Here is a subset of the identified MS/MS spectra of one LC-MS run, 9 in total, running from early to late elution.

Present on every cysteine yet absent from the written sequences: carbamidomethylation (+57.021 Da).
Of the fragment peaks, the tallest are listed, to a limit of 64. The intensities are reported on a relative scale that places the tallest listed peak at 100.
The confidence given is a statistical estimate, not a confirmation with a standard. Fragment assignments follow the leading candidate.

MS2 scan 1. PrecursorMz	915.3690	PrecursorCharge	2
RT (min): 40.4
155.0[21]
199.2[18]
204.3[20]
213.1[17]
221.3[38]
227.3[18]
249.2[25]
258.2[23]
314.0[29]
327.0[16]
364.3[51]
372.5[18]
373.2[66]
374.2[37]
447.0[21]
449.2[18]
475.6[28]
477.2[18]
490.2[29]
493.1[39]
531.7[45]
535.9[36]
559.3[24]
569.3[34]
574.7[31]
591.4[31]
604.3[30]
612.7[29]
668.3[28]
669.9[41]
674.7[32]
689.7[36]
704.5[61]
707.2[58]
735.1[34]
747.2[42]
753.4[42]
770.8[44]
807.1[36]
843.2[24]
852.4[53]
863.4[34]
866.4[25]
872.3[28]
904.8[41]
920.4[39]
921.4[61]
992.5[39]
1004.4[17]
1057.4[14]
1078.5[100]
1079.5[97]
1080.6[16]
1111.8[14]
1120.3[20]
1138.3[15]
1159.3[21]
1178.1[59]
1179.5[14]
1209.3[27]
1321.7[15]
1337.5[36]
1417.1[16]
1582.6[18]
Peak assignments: {"221.3": "a2", "249.2": "b2", "258.2": "y2-H2O", "364.3": "b3", "373.2": "y3", "493.1": "b4", "604.3": "y5", "863.4": "y8", "920.4": "y9", "1078.5": "y11", "1337.5": "y13"}
Potential peptides:
1. TFDECVSAGGSDCAPEK (99%)

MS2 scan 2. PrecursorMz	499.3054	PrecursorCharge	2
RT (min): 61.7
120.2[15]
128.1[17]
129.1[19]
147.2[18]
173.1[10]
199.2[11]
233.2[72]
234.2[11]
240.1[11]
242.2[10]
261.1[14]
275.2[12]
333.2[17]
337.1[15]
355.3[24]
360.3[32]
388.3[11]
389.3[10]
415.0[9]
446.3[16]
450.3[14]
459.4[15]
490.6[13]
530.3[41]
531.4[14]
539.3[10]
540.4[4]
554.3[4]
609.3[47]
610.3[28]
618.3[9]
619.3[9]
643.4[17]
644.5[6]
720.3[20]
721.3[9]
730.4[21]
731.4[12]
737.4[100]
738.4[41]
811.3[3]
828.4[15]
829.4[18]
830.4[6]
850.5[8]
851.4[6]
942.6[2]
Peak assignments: {"129.1": "y1-H2O", "147.2": "y1", "240.1": "a3", "275.2": "y2", "337.1": "b4-H2O", "355.3": "b4", "388.3": "y3", "450.3": "b5-H2O", "459.4": "y4", "490.6": "p-H2O++", "530.3": "y5", "531.4": "y5 iso1", "539.3": "b6", "540.4": "b6 iso1", "643.4": "y6", "644.5": "y6 iso1", "730.4": "y7", "731.4": "y7 iso1"}
Potential peptides:
1. [-17.0265]-QGVSLAALKK (99%)

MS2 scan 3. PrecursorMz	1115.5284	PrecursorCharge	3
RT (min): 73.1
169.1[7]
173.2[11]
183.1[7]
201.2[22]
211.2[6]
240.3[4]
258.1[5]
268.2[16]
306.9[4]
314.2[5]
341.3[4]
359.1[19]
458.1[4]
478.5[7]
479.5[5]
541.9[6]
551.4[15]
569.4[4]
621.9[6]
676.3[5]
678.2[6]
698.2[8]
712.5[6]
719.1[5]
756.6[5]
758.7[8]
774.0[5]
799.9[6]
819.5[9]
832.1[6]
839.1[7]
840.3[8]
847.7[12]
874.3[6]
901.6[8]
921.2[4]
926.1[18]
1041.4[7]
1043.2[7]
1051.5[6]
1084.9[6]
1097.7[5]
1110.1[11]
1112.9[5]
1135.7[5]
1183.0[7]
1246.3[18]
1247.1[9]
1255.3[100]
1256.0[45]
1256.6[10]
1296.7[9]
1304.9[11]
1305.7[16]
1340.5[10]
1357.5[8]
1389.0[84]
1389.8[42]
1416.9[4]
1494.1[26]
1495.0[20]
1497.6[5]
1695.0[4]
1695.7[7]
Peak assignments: {"173.2": "a2", "183.1": "b2-H2O", "201.2": "b2", "258.1": "b3", "341.3": "b4-H2O", "359.1": "b4", "551.4": "b6-H2O", "569.4": "b6", "847.7": "y15++", "926.1": "y27+++", "1041.4": "y9", "1246.3": "y24-H2O++", "1255.3": "y24++", "1304.9": "y25++", "1340.5": "y26++", "1389.0": "y27++", "1494.1": "y29++"}
Potential peptides:
1. TVGTPIPAVPGSTNTGTVPTPDKDSDSMETEDK (90%)

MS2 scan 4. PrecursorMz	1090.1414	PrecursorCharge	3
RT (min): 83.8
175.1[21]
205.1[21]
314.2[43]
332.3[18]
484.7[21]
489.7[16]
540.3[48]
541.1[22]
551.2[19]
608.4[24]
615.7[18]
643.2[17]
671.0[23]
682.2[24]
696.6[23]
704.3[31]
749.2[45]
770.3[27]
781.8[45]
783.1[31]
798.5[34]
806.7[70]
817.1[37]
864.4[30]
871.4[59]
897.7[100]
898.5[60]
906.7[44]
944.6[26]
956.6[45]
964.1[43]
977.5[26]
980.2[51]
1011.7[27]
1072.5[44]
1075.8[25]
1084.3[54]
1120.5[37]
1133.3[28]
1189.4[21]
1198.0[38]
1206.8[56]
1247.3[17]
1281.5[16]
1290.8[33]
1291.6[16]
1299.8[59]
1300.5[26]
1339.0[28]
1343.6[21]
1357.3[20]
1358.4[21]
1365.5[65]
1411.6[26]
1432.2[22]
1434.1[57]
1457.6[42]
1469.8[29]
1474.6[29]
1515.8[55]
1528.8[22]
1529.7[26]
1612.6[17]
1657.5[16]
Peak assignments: {"175.1": "y1", "205.1": "a2", "314.2": "b3-H2O", "332.3": "b3", "540.3": "b5", "608.4": "y5-NH3 or b10-H2O++", "643.2": "b16+++ or a6", "682.2": "y6", "806.7": "b13++", "906.7": "b15++", "964.1": "b16++", "980.2": "y25+++", "1011.7": "y9", "1075.8": "y19++", "1084.3": "p-H2O+++", "1120.5": "b19-H2O++", "1133.3": "y20++", "1206.8": "y21++", "1299.8": "y22++", "1343.6": "b11-H2O", "1365.5": "y23++", "1434.1": "y24++", "1457.6": "y13", "1474.6": "b12", "1528.8": "y14", "1529.7": "y14 iso1", "1657.5": "y15"}
Potential peptides:
1. MTVAHMWFDNQIHEADTTENQSGTSFDR (99%)

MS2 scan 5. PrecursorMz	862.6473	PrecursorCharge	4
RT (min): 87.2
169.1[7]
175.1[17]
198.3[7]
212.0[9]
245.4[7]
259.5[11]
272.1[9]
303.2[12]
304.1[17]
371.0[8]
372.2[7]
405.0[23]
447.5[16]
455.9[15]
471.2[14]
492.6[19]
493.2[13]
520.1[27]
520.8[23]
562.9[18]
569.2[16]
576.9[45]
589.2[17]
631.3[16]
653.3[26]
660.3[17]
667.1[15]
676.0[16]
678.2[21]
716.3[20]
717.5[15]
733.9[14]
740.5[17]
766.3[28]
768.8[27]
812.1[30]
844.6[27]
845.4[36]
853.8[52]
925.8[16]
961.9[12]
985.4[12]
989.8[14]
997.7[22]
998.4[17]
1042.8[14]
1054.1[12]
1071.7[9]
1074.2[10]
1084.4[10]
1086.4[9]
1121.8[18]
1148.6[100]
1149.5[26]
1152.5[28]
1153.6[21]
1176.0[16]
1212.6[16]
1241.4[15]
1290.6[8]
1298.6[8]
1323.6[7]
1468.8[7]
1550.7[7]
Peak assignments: {"175.1": "y1", "212.0": "b3-H2O", "304.1": "y2", "371.0": "y6++", "455.9": "b9++", "576.9": "b11++", "653.3": "b7", "733.9": "y18+++", "740.5": "y6", "766.3": "y19+++", "812.1": "b15++", "997.7": "b18++", "1054.1": "b19++", "1148.6": "y19++", "1152.5": "b11", "1153.6": "b11 iso1", "1176.0": "b21++", "1212.6": "y10", "1290.6": "b23++", "1323.6": "y11-H2O", "1468.8": "b26++"}
Potential peptides:
1. TAGHGTQKEEIPDEELEELEDLDEIDHAER (99%)

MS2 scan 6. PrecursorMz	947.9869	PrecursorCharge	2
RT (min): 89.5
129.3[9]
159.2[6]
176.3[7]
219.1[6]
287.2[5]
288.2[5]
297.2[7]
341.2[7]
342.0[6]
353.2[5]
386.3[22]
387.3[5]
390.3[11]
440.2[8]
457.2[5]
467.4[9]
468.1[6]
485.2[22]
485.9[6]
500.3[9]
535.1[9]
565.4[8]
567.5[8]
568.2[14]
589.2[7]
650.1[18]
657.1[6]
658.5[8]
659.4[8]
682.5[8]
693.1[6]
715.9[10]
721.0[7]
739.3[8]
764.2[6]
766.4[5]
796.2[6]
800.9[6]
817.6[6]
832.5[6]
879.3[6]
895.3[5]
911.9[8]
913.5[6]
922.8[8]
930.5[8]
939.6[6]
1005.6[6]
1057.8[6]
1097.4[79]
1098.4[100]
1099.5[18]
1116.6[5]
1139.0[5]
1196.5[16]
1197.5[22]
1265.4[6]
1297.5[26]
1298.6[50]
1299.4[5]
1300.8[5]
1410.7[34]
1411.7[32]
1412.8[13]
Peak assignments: {"287.2": "a3", "297.2": "b3-H2O", "386.3": "b4", "387.3": "b4 iso1", "390.3": "y3", "457.2": "a5", "468.1": "b5-NH3", "485.2": "b5", "766.4": "y6", "1097.4": "y9", "1196.5": "y10", "1297.5": "y11", "1410.7": "y12", "1411.7": "y12 iso1"}
Potential peptides:
1. VTNAVITVPAYFNDSQR (99%)

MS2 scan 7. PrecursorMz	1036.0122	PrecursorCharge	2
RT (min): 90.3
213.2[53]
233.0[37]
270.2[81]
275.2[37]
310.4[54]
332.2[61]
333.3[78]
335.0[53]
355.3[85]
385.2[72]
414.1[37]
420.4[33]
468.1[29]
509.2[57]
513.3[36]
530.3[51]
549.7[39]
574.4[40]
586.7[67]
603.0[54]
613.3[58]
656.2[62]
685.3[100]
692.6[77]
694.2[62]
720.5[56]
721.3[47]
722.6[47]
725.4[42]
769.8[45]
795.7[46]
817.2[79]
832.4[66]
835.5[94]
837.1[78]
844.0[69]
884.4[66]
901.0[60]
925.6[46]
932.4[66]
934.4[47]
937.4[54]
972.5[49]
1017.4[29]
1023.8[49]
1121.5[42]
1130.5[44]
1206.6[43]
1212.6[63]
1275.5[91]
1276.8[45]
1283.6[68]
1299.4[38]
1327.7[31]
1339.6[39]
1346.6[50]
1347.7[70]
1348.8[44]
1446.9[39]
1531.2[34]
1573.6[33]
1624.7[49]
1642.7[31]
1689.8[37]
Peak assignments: {"213.2": "b2", "270.2": "b3", "310.4": "y2", "509.2": "y5", "656.2": "y6", "725.4": "b7", "1275.5": "y12", "1346.6": "y13", "1573.6": "y15"}
Potential peptides:
1. IVGLDQVAGM[+15.9949]NETAFGAAYK (90%)

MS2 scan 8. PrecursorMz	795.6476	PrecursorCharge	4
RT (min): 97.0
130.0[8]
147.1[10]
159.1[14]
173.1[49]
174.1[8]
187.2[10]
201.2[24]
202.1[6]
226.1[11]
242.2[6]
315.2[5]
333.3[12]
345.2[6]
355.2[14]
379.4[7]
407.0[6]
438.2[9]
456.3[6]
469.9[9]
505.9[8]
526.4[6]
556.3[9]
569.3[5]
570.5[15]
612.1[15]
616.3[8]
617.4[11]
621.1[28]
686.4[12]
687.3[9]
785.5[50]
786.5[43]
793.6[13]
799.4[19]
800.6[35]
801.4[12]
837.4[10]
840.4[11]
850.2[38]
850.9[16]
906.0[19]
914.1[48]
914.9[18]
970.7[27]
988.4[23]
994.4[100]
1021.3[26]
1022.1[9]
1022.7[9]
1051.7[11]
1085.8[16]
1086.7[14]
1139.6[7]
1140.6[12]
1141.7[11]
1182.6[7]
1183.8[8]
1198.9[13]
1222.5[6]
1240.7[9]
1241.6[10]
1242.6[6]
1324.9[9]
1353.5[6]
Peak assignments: {"130.0": "y1-NH3", "147.1": "y1", "159.1": "imm. W", "173.1": "a2", "201.2": "b2", "315.2": "y2-H2O", "333.3": "y2", "505.9": "b9++", "556.3": "y8++", "570.5": "b10++", "616.3": "y4", "621.1": "b11++ or y9++", "686.4": "b6", "785.5": "b7", "799.4": "y19+++", "800.6": "y12++", "850.2": "y13++", "914.1": "y14++", "970.7": "y15++ or b17++", "1021.3": "y16++", "1085.8": "y17++", "1139.6": "b10", "1140.6": "y18-H2O++", "1240.7": "y9 or b11", "1353.5": "b12"}
Potential peptides:
1. TVVDRDVPQETLQVDEDERPELPWWK (99%)

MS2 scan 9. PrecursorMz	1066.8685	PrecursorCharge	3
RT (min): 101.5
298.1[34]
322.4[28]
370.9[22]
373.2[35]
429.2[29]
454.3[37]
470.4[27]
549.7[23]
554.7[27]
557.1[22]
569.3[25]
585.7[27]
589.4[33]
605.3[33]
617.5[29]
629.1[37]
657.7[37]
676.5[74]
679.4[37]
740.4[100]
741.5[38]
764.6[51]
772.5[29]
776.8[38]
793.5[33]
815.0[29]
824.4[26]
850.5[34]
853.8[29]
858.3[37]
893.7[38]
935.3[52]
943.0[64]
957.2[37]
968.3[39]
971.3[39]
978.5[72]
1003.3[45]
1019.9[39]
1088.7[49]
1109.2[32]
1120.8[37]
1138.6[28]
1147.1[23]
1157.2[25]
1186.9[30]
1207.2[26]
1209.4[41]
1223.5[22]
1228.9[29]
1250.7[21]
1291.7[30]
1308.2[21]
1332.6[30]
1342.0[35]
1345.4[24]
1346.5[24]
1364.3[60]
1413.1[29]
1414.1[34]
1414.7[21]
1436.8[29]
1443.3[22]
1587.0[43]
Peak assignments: {"322.4": "y2 or y5++", "370.9": "y6++", "373.2": "b4", "454.3": "b5-H2O", "740.4": "y6", "741.5": "y6 iso1", "776.8": "b16++", "824.4": "y14++", "943.0": "y26+++", "1120.8": "y20++", "1364.3": "y25++", "1414.1": "y26++", "1436.8": "y12"}
Potential peptides:
1. TTGIVLDSGDGVSHNVPIYEGYALPHAIM[+15.9949]R (90%)

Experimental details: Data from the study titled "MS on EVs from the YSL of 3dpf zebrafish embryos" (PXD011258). organism=Danio rerio. Sample details: material: extracellular vesicles. The protease here was trypsin. MS2 spectra: HCD, acquired on LTQ Orbitrap. Fragment m/z values are accurate only to about 0.5.